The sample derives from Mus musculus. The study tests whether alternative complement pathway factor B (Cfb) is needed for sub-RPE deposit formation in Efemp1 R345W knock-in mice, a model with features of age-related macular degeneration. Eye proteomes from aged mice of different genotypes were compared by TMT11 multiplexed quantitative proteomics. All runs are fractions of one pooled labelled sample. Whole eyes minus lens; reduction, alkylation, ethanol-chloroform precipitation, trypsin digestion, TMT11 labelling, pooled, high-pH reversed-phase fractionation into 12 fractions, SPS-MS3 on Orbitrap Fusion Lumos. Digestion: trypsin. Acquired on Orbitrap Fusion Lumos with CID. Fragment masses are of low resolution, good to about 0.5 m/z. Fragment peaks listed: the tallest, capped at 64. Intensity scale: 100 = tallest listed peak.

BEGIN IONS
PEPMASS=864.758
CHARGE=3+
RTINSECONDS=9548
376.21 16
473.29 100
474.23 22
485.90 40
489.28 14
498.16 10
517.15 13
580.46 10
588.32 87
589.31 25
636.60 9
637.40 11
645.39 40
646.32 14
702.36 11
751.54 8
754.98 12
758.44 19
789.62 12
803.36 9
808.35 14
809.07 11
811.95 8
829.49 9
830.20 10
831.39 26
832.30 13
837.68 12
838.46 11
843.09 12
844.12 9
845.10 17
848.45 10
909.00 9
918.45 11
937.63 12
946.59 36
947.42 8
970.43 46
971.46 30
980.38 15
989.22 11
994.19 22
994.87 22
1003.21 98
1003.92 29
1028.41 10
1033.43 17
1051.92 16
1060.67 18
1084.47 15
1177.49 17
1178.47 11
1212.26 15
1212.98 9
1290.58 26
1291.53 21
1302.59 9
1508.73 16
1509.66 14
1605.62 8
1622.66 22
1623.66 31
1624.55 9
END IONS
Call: (+229.16)-C(+57.02)VGVGESDGSIW(+31.99)NPDGIDPK(+229.16)
Confidence: high
Other candidates: none found
PTMs: a TMT 6/10/11-plex tag on the N-terminus, carbamidomethylation on C1, dioxidation on W12 and a TMT 6/10/11-plex tag on K20
Molecular formula: C105[13C]8H176N26[15N]2O39S
Theoretical neutral mass: 2591.2579 Da
Share of listed intensity explained: 66%
Bonds covered: 15 of 19
Protein: Glutamate dehydrogenase 1, mitochondrial (Glud1, P26443)
Residues: 327-346
Taxon: Mus musculus
Explained peaks: 376.21 y1 | 473.29 y2 | 474.23 y2 iso1 | 485.90 y7^2+ | 489.28 b2 | 580.46 b10-H2O^2+ | 588.32 y3 | 645.39 b4 | 646.32 b4 iso1 | 702.36 b5 | 754.98 b12^2+ | 758.44 y5 | 811.95 b13^2+ | 831.39 b6 | 832.30 b6 iso1 | 909.00 b15-H2O^2+ | 918.45 b7 | 946.59 b16^2+ | 970.43 y7 | 971.46 y7 iso1 | 1003.21 b17^2+ | 1033.43 b8 | 1060.67 b18^2+ | 1084.47 y8 | 1177.49 b10 | 1178.47 b10 iso1 | 1290.58 b11 | 1291.53 b11 iso1 | 1302.59 y9 | 1508.73 b12 | 1509.66 b12 iso1 | 1622.66 b13